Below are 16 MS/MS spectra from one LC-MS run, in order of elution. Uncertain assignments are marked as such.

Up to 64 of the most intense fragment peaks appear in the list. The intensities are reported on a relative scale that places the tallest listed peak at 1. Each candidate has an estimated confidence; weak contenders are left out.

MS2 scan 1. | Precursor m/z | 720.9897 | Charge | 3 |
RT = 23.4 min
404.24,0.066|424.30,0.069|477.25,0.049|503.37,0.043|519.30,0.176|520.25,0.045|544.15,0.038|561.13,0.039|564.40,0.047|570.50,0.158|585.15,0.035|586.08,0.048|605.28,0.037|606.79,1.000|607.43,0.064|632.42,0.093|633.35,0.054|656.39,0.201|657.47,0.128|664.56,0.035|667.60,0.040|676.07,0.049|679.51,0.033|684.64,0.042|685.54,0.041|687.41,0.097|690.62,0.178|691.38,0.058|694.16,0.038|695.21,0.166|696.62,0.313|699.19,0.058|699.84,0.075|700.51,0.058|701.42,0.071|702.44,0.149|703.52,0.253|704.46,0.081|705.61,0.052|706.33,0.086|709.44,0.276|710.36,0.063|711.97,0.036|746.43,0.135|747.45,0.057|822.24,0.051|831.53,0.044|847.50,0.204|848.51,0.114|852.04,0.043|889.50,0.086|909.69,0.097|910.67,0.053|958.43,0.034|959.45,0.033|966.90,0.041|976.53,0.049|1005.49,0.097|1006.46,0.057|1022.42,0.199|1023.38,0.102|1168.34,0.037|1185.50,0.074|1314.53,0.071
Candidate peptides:
- (+57.02)-NGDDREYDYETNIDTKR	moderate
Neutral mass: 2159.947 Da
Fragment matches: 404.24 = y3; 519.30 = y4; 632.42 = y5; 746.43 = y6; 847.50 = y7; 424.30 = y7^2+; 976.53 = y8; 570.50 = y9^2+; 709.44 = y11^2+; 852.04 = y13^2+; 909.69 = y14^2+; 606.79 = y14^3+; 966.90 = y15^2+; 1022.42 = b8; 1185.50 = b9; 1314.53 = b10; 520.25 = y4 13C; 747.45 = y6 13C; 848.51 = y7 13C; 1023.38 = b8 13C

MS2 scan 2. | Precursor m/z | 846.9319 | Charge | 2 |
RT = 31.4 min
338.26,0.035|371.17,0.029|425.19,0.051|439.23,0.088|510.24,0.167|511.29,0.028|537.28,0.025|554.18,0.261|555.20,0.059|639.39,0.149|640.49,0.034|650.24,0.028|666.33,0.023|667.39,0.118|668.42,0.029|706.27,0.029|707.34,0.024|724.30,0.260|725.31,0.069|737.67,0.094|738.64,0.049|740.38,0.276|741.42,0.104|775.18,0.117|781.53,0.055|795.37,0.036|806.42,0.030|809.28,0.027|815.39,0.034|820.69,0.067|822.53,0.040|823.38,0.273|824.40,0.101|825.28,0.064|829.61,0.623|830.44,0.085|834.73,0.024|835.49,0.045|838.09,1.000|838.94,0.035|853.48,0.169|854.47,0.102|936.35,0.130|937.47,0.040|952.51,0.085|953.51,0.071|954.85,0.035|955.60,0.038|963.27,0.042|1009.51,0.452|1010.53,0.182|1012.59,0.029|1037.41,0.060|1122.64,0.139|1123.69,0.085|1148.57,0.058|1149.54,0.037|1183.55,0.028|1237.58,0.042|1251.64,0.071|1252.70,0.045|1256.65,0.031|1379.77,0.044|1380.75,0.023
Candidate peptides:
- (+57.02)-QQQELGVLTEATYR	very low
Neutral mass: 1691.849 Da
Fragment matches: 338.26 = y2; 439.23 = y3; 510.24 = y4; 639.39 = y5; 740.38 = y6; 853.48 = y7; 952.51 = y8; 1009.51 = y9; 1122.64 = y10; 1251.64 = y11; 1379.77 = y12; 953.51 = b8; 1183.55 = b10; 835.49 = y7-18; 425.19 = b3-17; 554.18 = b4-17; 666.33 = b5-18; 667.39 = b5-17; 724.30 = b6-17; 822.53 = b7-18; 823.38 = b7-17; 1237.58 = b11-17; 838.09 = precursor-18^2+; 511.29 = y4 13C; 555.20 = b4-17 13C; 640.49 = y5 13C; 668.42 = b5-17 13C; 725.31 = b6-17 13C; 824.40 = b7-17 13C; 854.47 = y7 13C; 1010.53 = y9 13C; 1123.69 = y10 13C; 1252.70 = y11 13C; 1380.75 = y12 13C

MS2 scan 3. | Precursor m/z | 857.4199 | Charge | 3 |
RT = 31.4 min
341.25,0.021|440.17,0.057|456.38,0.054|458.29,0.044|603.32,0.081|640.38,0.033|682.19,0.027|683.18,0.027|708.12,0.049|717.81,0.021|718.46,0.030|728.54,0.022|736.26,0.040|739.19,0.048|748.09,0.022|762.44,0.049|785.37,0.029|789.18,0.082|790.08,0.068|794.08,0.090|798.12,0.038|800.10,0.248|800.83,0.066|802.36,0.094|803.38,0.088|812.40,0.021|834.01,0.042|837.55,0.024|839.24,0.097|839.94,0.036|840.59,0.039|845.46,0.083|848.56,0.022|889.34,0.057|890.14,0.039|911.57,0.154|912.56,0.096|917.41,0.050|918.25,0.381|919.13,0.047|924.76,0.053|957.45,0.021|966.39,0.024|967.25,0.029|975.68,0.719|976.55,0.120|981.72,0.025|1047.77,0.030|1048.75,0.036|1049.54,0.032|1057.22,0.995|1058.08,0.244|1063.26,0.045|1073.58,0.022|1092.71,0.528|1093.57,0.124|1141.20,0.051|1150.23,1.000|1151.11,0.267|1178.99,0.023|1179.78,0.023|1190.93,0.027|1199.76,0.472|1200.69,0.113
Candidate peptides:
- ATVDAYDGTVTLYQQ(+0.98)DEKDPVLK	low
- ATVDAYDGTVTLYQ(+0.98)QDEKDPVLK	low
Neutral mass: 2569.238 Da
Fragment matches (best match): 456.38 = y4; 789.18 = y13^2+; 839.24 = y14^2+; 918.25 = y16^2+; 975.68 = y17^2+; 1057.22 = y18^2+; 1092.71 = y19^2+; 1150.23 = y20^2+; 1199.76 = y21^2+; 800.10 = y21^3+; 458.29 = b5; 736.26 = b7; 440.17 = b5-18; 603.32 = b6-18

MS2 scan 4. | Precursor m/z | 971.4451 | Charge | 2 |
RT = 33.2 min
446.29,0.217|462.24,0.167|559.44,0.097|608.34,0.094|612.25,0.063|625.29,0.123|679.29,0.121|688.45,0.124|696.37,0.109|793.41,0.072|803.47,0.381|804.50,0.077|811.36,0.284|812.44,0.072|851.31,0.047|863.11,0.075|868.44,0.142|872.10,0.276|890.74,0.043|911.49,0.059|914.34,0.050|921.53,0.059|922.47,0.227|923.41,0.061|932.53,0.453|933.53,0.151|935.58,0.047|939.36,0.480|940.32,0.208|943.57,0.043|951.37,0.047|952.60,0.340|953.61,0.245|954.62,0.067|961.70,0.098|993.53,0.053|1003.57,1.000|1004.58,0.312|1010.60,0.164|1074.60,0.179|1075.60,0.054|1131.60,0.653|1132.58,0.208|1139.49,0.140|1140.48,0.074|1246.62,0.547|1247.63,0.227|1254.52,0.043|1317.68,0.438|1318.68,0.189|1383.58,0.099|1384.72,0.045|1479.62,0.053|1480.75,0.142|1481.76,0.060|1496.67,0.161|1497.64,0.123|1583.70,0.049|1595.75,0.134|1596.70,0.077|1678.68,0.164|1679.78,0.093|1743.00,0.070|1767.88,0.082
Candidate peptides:
- (+57.02)-AAFDYADGAAEDELSIAR	moderate
Neutral mass: 1940.876 Da
Fragment matches: 446.29 = y4; 559.44 = y5; 688.45 = y6; 803.47 = y7; 932.53 = y8; 1003.57 = y9; 1074.60 = y10; 1131.60 = y11; 1246.62 = y12; 1317.68 = y13; 1480.75 = y14; 1595.75 = y15; 872.10 = y16^2+; 462.24 = b4; 625.29 = b5; 696.37 = b6; 811.36 = b7; 868.44 = b8; 939.36 = b9; 1010.60 = b10; 1139.49 = b11; 1254.52 = b12; 1383.58 = b13; 1496.67 = b14; 1583.70 = b15; 1767.88 = b17; 863.11 = y16-18^2+; 679.29 = b6-17; 793.41 = b7-18; 921.53 = b9-18; 1479.62 = b14-17; 1678.68 = b16-18; 911.49 = a9; 804.50 = y7 13C; 812.44 = b7 13C; 933.53 = y8 13C; 940.32 = b9 13C; 1004.58 = y9 13C; 1075.60 = y10 13C; 1132.58 = y11 13C; 1140.48 = b11 13C; 1247.63 = y12 13C; 1318.68 = y13 13C; 1384.72 = b13 13C; 1481.76 = y14 13C; 1497.64 = b14 13C; 1596.70 = y15 13C; 1679.78 = b16-18 13C

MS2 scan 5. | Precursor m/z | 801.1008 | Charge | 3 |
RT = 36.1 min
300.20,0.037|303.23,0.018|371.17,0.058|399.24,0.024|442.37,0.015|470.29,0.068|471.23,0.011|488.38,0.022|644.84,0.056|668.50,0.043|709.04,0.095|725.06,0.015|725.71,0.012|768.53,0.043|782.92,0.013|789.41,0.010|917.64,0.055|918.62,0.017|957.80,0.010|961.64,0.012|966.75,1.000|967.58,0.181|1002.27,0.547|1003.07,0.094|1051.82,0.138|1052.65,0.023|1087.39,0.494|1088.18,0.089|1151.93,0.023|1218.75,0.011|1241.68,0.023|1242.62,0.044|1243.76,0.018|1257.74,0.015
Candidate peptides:
- VEAVAPWLTTDSAVYPAIVN(+0.98)KR	high
Explained intensity: 81%
Neutral mass: 2400.281 Da
Fragment matches: 303.23 = y2; 1218.75 = y11; 768.53 = y14^2+; 966.75 = y17^2+; 644.84 = y17^3+; 1002.27 = y18^2+; 668.50 = y18^3+; 1051.82 = y19^2+; 1087.39 = y20^2+; 1151.93 = y21^2+; 300.20 = b3; 399.24 = b4; 470.29 = b5; 709.04 = y13-18^2+; 371.17 = a4; 1242.62 = a12; 471.23 = b5 13C

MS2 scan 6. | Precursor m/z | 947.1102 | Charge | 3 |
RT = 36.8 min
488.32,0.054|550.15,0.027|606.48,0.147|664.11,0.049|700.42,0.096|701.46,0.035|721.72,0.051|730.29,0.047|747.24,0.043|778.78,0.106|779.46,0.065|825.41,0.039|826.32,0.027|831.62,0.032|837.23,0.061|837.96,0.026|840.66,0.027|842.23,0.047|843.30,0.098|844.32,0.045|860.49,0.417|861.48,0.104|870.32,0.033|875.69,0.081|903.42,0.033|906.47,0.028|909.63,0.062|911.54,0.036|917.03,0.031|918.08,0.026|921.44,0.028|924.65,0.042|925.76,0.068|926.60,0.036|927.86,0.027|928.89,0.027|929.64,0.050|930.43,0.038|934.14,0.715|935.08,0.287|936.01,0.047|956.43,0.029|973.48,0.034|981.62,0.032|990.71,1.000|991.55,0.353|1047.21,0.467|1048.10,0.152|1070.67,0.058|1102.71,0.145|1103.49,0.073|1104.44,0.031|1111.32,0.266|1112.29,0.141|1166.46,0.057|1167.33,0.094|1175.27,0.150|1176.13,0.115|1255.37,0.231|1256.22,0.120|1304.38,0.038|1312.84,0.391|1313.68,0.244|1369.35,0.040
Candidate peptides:
- NTDC(+57.02)QQILFM(+31.99)DDDIRLEPDSILR	high
Explained intensity: 60%
Neutral mass: 2838.309 Da
Fragment matches: 488.32 = y4; 700.42 = y6; 606.48 = y10^2+; 664.11 = y11^2+; 778.78 = y13^2+; 934.14 = y15^2+; 990.71 = y16^2+; 1047.21 = y17^2+; 1111.32 = y18^2+; 1175.27 = y19^2+; 1255.37 = y20^2+; 1312.84 = y21^2+; 875.69 = y21^3+; 747.24 = b6; 973.48 = b8; 1070.67 = b17^2+; 730.29 = b6-17; 843.30 = b7-17; 956.43 = b8-17; 860.49 = y14^2+ or b7; 701.46 = y6 13C; 844.32 = b7-17 13C

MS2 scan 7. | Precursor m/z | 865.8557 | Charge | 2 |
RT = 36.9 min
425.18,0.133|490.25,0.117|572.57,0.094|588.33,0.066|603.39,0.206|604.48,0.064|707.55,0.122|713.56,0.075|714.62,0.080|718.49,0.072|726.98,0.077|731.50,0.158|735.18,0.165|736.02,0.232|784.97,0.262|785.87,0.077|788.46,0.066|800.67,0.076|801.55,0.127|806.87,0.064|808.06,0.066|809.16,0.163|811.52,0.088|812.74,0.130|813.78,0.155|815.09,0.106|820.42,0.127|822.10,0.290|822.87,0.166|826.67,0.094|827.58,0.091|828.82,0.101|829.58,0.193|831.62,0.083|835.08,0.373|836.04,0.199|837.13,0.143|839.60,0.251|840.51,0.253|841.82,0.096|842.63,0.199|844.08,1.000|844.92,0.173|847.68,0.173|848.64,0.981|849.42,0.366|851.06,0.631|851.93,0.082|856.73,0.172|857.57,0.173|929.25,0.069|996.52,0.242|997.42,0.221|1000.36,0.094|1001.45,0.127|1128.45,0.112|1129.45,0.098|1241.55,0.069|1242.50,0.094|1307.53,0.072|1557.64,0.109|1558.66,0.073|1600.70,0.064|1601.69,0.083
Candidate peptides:
- NFYYFPDQLSIDR plus an iron(III) ion in place of three protons (+52.911 Da), site not determined	high
Neutral mass: 1729.697 Da
Fragment matches: 490.25 = y4; 603.39 = y5; 731.50 = y6; 996.52 = y8; 572.57 = y9^2+; 809.16 = y12^2+; 425.18 = b3; 588.33 = b4; 735.18 = b5; 1000.36 = b7; 1128.45 = b8; 1241.55 = b9; 713.56 = y6-18; 714.62 = y6-17; 718.49 = b5-17; 856.73 = precursor-18^2+; 604.48 = y5 13C; 1129.45 = b8 13C

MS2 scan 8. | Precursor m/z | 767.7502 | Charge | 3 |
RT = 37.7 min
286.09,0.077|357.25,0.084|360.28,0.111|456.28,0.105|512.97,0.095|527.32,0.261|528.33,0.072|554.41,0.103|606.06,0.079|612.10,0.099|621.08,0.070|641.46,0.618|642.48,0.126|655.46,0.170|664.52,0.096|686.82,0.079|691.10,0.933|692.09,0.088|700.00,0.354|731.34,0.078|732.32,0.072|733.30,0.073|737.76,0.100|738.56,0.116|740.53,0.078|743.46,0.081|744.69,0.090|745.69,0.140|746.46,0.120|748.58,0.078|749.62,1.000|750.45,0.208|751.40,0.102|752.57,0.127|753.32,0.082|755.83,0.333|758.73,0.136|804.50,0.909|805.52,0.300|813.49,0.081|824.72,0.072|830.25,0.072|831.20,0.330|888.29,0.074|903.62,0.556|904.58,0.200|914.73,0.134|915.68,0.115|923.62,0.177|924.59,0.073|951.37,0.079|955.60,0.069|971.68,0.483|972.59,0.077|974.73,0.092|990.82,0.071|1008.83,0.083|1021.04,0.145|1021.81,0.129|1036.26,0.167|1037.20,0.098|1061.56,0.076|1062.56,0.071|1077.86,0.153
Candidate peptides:
- (+57.02)-VEAVAPWLTTDSAVYPAIVNK	very low
- VE(+57.02)AVAPWLTTDSAVYPAIVNK	very low
Neutral mass: 2300.229 Da
Fragment matches (best match): 360.28 = y3; 641.46 = y6; 804.50 = y7; 903.62 = y8; 974.73 = y9; 1061.56 = y10; 888.29 = y16^2+; 1008.83 = y19^2+; 286.09 = b2; 357.25 = b3; 456.28 = b4; 527.32 = b5; 621.08 = b11^2+; 664.52 = b12^2+; 700.00 = b13^2+; 749.62 = b14^2+; 831.20 = b15^2+; 971.68 = b18^2+; 1021.04 = b19^2+; 554.41 = b10-18^2+; 612.10 = b11-18^2+; 655.46 = b12-18^2+; 691.10 = b13-18^2+; 740.53 = b14-18^2+; 914.73 = y17-18^2+ or b17^2+; 923.62 = b8 or y17^2+; 528.33 = b5 13C; 642.48 = y6 13C; 805.52 = y7 13C; 904.58 = y8 13C

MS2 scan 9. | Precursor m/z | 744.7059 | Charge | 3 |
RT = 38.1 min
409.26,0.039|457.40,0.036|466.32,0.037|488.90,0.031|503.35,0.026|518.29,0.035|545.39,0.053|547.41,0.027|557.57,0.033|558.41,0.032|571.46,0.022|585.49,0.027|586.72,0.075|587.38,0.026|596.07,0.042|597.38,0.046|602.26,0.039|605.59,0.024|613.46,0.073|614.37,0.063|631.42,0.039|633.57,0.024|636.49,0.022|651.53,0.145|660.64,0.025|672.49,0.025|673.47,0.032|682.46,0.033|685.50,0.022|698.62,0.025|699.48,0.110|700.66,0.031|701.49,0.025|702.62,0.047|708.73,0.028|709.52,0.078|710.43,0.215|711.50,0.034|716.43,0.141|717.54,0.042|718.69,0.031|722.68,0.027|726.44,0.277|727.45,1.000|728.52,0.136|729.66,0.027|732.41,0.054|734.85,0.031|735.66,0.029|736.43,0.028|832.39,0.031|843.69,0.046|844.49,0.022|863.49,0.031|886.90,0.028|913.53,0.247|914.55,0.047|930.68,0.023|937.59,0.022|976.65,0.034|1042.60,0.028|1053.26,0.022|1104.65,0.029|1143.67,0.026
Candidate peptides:
- C(+71.04)AAGAISAFLLTEPDVGSDPAR	very low
Neutral mass: 2231.096 Da
Fragment matches: 913.53 = y9; 1042.60 = y10; 1143.67 = y11; 716.43 = b8; 863.49 = b9; 976.65 = b10; 651.53 = b13-18^2+; 717.54 = b8 13C; 914.55 = y9 13C

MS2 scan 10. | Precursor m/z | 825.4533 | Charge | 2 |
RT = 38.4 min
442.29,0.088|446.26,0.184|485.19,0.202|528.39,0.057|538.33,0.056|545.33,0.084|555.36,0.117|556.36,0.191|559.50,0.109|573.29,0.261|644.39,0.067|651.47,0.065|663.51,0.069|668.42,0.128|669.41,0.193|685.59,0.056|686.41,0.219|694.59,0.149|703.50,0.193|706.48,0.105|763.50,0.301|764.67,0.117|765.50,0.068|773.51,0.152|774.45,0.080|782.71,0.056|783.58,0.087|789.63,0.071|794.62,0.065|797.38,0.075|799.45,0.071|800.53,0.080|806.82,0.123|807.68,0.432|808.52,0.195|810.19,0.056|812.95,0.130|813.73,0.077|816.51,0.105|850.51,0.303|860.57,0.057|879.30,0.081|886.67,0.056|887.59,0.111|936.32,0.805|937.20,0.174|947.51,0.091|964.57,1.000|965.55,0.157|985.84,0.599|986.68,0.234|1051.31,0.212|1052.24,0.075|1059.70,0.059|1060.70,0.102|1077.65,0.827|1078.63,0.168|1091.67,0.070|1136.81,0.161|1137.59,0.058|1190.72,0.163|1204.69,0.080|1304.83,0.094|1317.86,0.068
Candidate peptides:
- MLTNLINSGFILE(+57.02)K	moderate
- MLTNLINSGFILEK(+57.02)	very low
Neutral mass: 1648.892 Da
Fragment matches (best match): 446.26 = y3; 559.50 = y4; 706.48 = y5; 763.50 = y6; 850.51 = y7; 964.57 = y8; 1077.65 = y9; 1190.72 = y10; 1304.83 = y11; 703.50 = y12^2+; 573.29 = b5; 686.41 = b6; 800.53 = b7; 887.59 = b8; 1091.67 = b10; 1204.69 = b11; 1317.86 = b12; 947.51 = y8-17; 1059.70 = y9-18; 442.29 = b4-18; 555.36 = b5-18; 556.36 = b5-17; 668.42 = b6-18; 669.41 = b6-17; 545.33 = a5; 816.51 = precursor-18^2+; 764.67 = y6 13C; 965.55 = y8 13C; 1078.63 = y9 13C

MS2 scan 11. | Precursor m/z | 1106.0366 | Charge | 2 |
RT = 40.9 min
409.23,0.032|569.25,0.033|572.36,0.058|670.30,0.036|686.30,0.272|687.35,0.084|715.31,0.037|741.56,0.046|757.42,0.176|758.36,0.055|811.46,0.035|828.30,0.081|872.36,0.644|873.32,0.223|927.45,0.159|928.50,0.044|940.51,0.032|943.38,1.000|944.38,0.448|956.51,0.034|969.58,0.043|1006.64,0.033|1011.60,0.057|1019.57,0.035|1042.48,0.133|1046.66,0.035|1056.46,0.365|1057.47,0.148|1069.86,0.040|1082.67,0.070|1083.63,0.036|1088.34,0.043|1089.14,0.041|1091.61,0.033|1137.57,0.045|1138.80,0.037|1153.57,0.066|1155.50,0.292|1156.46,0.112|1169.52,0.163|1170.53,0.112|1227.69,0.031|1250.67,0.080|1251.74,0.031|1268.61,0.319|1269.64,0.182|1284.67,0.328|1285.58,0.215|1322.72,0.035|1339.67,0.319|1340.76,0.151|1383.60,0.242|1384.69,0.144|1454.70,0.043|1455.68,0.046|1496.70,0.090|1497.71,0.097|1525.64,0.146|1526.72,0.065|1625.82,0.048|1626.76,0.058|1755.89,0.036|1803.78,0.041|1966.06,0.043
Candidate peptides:
- WAAQEEIVDLIAN(+0.98)ANYYAR	high
- WAAQEEIVDLIANAN(+0.98)YYAR	very low
Explained intensity: 90%
Neutral mass: 2210.059 Da
Fragment matches (best match): 409.23 = y3; 572.36 = y4; 686.30 = y5; 757.42 = y6; 872.36 = y7; 943.38 = y8; 1056.46 = y9; 1169.52 = y10; 1284.67 = y11; 1383.60 = y12; 1496.70 = y13; 1625.82 = y14; 715.31 = b6; 828.30 = b7; 927.45 = b8; 1042.48 = b9; 1155.50 = b10; 1268.61 = b11; 1339.67 = b12; 1454.70 = b13; 1525.64 = b14; 1966.06 = b17; 569.25 = b5-17; 811.46 = b7-17; 1137.57 = b10-18; 1250.67 = b11-18; 1322.72 = b12-17; 1497.71 = a14; 687.35 = y5 13C; 758.36 = y6 13C; 873.32 = y7 13C; 928.50 = b8 13C; 944.38 = y8 13C; 1057.47 = y9 13C; 1156.46 = b10 13C; 1170.53 = y10 13C; 1251.74 = b11-18 13C; 1269.64 = b11 13C; 1285.58 = y11 13C; 1340.76 = b12 13C; 1384.69 = y12 13C; 1455.68 = b13 13C; 1526.72 = b14 13C; 1626.76 = y14 13C

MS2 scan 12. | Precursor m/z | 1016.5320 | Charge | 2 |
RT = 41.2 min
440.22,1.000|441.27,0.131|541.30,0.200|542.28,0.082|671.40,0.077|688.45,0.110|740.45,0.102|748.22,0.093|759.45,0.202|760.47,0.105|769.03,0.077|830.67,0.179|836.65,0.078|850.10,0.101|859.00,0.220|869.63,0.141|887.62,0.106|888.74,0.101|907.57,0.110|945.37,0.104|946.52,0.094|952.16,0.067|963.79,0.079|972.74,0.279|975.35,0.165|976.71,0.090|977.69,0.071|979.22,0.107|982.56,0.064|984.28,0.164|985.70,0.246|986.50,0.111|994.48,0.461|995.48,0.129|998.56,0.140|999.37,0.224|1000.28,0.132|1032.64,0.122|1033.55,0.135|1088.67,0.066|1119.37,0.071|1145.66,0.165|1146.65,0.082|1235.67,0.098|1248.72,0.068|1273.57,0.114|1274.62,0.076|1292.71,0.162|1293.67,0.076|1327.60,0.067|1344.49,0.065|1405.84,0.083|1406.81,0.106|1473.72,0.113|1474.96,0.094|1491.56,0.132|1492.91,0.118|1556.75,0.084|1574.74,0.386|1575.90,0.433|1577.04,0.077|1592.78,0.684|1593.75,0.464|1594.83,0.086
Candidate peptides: unidentified
Neutral mass: 2031.049 Da

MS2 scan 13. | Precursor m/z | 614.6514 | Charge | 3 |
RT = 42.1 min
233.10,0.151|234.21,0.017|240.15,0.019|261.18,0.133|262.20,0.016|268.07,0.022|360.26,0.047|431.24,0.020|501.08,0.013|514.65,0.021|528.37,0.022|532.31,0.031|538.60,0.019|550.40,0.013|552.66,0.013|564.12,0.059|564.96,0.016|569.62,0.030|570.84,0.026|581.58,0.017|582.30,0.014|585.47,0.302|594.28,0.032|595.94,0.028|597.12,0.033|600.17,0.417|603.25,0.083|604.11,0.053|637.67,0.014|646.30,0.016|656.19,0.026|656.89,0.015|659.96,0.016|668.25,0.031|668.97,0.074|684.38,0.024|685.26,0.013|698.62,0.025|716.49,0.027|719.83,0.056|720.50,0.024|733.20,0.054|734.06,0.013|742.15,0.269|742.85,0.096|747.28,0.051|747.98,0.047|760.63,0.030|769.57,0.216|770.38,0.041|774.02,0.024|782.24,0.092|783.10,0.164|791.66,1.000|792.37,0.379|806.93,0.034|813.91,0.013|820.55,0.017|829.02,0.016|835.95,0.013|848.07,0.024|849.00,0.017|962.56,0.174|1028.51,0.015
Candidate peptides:
- FIVFEAPAVVLATGGIGK, carrying an iron(III) ion in place of three protons (+52.911 Da) at an undetermined site	high
Neutral mass: 1840.932 Da
Fragment matches: 431.24 = y5; 532.31 = y6; 603.25 = y7; 716.49 = y8; 668.25 = y14^2+; 791.66 = y16^2+; 848.07 = y17^2+; 261.18 = b2; 360.26 = b3; 233.10 = a2; 742.15 = y15^2+ or b6-18

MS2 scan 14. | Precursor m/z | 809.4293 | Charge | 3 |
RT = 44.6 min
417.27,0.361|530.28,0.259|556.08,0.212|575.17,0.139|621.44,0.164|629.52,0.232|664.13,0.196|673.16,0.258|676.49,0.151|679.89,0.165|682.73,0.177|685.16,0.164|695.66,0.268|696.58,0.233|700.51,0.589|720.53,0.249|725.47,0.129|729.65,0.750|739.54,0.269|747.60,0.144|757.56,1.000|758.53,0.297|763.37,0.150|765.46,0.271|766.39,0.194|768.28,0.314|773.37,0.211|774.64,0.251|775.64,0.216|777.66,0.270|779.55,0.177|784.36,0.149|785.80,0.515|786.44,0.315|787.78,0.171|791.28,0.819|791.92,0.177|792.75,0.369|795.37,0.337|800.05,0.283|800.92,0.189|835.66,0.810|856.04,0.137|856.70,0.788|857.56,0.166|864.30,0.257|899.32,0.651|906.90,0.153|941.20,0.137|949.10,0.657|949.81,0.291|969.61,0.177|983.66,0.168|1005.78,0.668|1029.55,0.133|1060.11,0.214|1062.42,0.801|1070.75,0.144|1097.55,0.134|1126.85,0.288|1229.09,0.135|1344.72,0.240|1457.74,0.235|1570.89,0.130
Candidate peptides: unknown
Neutral mass: 2425.266 Da

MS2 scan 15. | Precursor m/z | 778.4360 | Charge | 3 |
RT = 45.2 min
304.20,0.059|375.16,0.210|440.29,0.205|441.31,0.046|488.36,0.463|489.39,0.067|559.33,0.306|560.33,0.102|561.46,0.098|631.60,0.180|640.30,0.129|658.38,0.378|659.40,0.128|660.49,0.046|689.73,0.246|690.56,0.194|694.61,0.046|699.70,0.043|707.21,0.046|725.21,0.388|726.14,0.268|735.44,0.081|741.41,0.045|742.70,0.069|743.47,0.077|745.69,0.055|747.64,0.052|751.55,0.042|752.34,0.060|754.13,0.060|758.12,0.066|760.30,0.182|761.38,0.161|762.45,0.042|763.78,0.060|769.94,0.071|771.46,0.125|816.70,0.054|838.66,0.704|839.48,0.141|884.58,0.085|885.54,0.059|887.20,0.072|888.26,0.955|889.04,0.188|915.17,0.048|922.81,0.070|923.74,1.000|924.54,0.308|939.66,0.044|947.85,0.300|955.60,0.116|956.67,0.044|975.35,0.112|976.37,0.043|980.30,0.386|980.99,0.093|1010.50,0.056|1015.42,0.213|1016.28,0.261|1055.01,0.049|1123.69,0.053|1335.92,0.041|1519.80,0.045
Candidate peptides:
- (+57.02)-SPVVPGANDNLSAVALLVALAER	very low
Neutral mass: 2332.286 Da
Fragment matches: 304.20 = y2; 375.16 = y3; 488.36 = y4; 559.33 = y5; 658.38 = y6; 771.46 = y7; 884.58 = y8; 955.60 = y9; 947.85 = y19^2+; 440.29 = b4; 689.73 = b14^2+; 725.21 = b15^2+; 838.66 = b17^2+; 888.26 = b18^2+; 923.74 = b19^2+; 980.30 = b20^2+; 1015.42 = b21^2+; 631.60 = b13-18^2+; 640.30 = b13^2+ or y6-18; 441.31 = b4 13C; 489.39 = y4 13C; 560.33 = y5 13C; 659.40 = y6 13C; 885.54 = y8 13C; 956.67 = y9 13C

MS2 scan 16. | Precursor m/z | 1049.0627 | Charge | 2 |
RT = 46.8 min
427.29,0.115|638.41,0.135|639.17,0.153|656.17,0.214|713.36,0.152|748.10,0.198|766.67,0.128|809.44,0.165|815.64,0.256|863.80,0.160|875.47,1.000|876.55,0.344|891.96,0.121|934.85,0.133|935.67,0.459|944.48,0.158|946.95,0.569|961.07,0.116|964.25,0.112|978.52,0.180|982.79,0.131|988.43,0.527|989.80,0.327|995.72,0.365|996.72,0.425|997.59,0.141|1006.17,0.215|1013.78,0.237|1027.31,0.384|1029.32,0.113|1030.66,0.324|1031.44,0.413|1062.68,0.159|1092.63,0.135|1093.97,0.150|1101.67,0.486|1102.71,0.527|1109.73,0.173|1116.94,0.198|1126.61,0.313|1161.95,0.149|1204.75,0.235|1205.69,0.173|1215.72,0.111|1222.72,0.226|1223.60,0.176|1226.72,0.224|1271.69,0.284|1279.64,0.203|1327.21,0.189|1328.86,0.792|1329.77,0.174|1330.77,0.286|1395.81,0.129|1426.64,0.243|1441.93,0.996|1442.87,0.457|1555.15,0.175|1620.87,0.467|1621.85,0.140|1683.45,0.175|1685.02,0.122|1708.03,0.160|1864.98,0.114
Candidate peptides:
- GGNN(+0.98)AGAILGGIIIGDLLSGGTR	low
- GGN(+0.98)NAGAILGGIIIGDLLSGGTR	low
Neutral mass: 2096.111 Da
Fragment matches (best match): 875.47 = y9; 988.43 = y10; 1101.67 = y11; 1271.69 = y13; 1328.86 = y14; 1441.93 = y15; 1555.15 = y16; 996.72 = b12; 1109.73 = b13; 1222.72 = b14; 1279.64 = b15; 1620.87 = b18; 1708.03 = b19; 638.41 = b8-18; 639.17 = b8-17; 809.44 = b10-17; 978.52 = b12-18; 1092.63 = b13-17; 1204.75 = b14-18; 656.17 = b8 or y14-18^2+; 876.55 = y9 13C; 997.59 = b12 13C; 1223.60 = b14 13C; 1329.77 = y14 13C; 1442.87 = y15 13C; 1621.85 = b18 13C

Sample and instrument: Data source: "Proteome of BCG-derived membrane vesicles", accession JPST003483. Derived from Mycobacterium tuberculosis variant bovis BCG. Recorded for this sample: strain: BCG; material: membrane vesicles; extract: SDS-PAGE in-gel tryptic digest. Enzyme used for proteolysis: trypsin. Recorded on LTQ Orbitrap Velos Pro. Fragment m/z values are accurate only to about 0.5.